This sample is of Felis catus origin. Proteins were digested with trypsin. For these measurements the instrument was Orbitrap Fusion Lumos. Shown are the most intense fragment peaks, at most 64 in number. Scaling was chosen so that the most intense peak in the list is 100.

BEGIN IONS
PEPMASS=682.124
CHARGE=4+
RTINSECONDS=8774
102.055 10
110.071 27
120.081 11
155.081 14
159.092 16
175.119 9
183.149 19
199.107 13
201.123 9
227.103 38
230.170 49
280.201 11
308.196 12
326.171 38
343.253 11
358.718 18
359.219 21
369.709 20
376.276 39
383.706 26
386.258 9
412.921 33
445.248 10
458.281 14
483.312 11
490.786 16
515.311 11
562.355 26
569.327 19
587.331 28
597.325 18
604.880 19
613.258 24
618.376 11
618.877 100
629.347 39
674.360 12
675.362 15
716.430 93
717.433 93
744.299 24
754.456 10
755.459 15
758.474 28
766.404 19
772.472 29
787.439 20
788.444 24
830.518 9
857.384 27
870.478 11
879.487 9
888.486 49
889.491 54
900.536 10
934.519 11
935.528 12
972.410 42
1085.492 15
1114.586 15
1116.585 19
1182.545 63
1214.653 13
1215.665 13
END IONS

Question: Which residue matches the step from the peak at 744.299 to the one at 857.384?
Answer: The gap amounts to 113.085; the matching residue is leucine or isoleucine (L/I) at residue mass 113.084.

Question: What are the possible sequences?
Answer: {"(tmt)-LDGNHLK(tmt)PPIPLDLMMC(cam)FR": 0.99}

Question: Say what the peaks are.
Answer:
| m/z | ion |
|---|---|
| 175.119 | y1 +R |
| 613.258 | y4 +MC(cam)F |
| 744.299 | y5 +M |
| 857.384 | y6 +L |
| 972.410 | y7 +D |
| 1085.492 | y8 +L |
| 1182.545 | y9 +P |
| 343.253 | b1 +(tmt)-L |
| 458.281 | b2 +D |
| 629.347 | b4 +GN |
| 766.404 | b5 +H |
| 383.706 | b5^2 |
| 879.487 | b6 +L |
| 618.877 | b7^2 +K(tmt) |
| 412.921 | b7^3 |
| 772.472 | b10^2 +PPI |
| 308.196 | int PPI |
| 326.171 | int PLD |
| 110.071 | imm(H) |
| 120.081 | imm(F) |
| 230.170 | cleaved tag |

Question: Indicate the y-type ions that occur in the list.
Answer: y1, y4, y5, y6, y7, y8 and y9.